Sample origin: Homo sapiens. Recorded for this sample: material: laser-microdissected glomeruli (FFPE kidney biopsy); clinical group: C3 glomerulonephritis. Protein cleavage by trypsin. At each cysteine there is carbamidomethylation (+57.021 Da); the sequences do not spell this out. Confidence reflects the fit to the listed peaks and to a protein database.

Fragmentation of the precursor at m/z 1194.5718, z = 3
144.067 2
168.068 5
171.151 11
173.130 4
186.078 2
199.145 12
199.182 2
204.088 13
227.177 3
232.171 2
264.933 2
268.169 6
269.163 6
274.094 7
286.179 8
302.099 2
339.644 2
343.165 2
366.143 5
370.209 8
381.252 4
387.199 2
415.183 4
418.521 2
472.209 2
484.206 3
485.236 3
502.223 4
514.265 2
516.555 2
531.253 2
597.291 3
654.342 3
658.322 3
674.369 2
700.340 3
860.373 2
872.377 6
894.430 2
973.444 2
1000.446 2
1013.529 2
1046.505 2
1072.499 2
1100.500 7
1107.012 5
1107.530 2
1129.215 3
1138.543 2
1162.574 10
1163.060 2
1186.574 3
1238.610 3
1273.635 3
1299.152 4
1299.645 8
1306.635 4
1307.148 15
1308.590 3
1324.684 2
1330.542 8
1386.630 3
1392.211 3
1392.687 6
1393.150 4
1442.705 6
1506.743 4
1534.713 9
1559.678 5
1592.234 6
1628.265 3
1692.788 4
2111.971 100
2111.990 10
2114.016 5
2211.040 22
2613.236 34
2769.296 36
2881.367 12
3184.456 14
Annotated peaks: 171.151 = a2; 199.145 = b2; 268.169 = b3-H2O; 269.163 = y2; 286.179 = b3; 302.099 = internal N(deam)GE; 343.165 = internal LDN; 370.209 = y3; 381.252 = b4-H2O; 415.183 = internal LN(deam)GE; 485.236 = y4; 700.340 = b7; 872.377 = y7; 1072.499 = b11; 1162.574 = y20++; 1330.542 = y11; 1534.713 = y27++; 1559.678 = y13; 1592.234 = y28++; 2111.971 = y18; 2211.040 = y19; 2769.296 = y24
Peptide: VVSLN(deam)GELGDSWIVPLDNLTKDDLDEEEDTHL (prob. 0.95)
Modified residues: deamidation on N5; Molecular formula: C155H241N37O60; Theoretical neutral mass: 3580.6944 Da; Cleavages seen: 16 of 31; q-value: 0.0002; Source protein: Podocalyxin (PODXL, O00592); Position in protein: 527-558; Residues the ladder does not order: G6-E7, G9-S11, P15-L19, T20-K21, D22-D25, H31-L32